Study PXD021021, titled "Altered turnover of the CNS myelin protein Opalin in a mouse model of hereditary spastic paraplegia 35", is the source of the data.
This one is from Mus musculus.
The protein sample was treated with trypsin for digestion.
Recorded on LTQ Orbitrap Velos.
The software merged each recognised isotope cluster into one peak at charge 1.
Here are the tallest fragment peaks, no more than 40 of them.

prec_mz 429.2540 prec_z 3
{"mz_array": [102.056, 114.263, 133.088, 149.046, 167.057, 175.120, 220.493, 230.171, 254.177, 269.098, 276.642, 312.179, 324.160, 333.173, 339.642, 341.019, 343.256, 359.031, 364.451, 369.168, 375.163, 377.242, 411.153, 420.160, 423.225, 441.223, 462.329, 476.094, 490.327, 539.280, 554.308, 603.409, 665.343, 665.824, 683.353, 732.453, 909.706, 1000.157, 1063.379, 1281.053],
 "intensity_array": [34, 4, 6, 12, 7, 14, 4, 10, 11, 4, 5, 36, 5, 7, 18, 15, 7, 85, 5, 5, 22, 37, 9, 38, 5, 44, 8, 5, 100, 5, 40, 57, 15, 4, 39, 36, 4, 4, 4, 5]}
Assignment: (tmt)-FLLELEHR [very strong]
Formula: C57[13C]4H97N14[15N]O15 | Theoretical neutral mass: 1284.7393 Da | Precursor error: +0.7 ppm | Bond coverage: 7 of 7 | Protein's organism: Mus musculus | Precursor neutral mass: 1284.740 Da
Annotated peaks:
102.056: immonium E
175.120: y1
230.171: intact tag
312.179: y2
333.173: y5-H2O^2
377.242: b1
441.223: y3
462.329: a2
490.327: b2
554.308: y4
603.409: b3
665.343: y5-H2O
683.353: y5
732.453: b4